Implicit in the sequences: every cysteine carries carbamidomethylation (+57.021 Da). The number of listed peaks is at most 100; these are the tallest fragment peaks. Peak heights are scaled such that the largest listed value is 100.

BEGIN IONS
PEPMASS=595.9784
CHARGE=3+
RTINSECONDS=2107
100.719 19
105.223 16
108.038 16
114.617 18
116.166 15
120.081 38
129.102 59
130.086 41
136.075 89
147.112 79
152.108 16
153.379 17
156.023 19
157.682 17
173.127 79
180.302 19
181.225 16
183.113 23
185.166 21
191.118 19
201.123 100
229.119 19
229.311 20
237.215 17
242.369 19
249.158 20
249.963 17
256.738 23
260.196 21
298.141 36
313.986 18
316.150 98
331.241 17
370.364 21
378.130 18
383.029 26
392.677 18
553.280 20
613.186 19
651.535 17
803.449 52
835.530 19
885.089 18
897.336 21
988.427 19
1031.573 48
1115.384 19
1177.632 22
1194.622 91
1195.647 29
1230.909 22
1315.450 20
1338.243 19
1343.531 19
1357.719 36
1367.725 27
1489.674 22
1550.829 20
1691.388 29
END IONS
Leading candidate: LSDLYYDIHRSYLK
Confidence: 0.99
Formula: C83H124N20O24; Theoretical neutral mass: 1784.9097 Da; Error: +2.0 ppm; Explained intensity: 45%; Bond coverage: 6 of 13; Protein: Dedicator of cytokinesis protein 10 (DOCK10, Q96BY6); Organism: Homo sapiens; Measured neutral mass: 1784.913 Da; Residues the ladder does not order: L1-S2, L4-Y5, Y6-I8, H9-Y12
Labelled peaks: 129.102 y1-H2O; 130.086 y1-NH3; 136.075 Y immonium; 147.112 y1; 173.127 a2; 183.113 b2-H2O; 201.123 b2; 229.119 internal DL; 260.196 y2; 298.141 b3-H2O; 316.150 b3; 803.449 y6; 1194.622 y9

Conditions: The analysed material came from Homo sapiens. The digesting enzyme was trypsin. Fragmentation was carried out by HCD.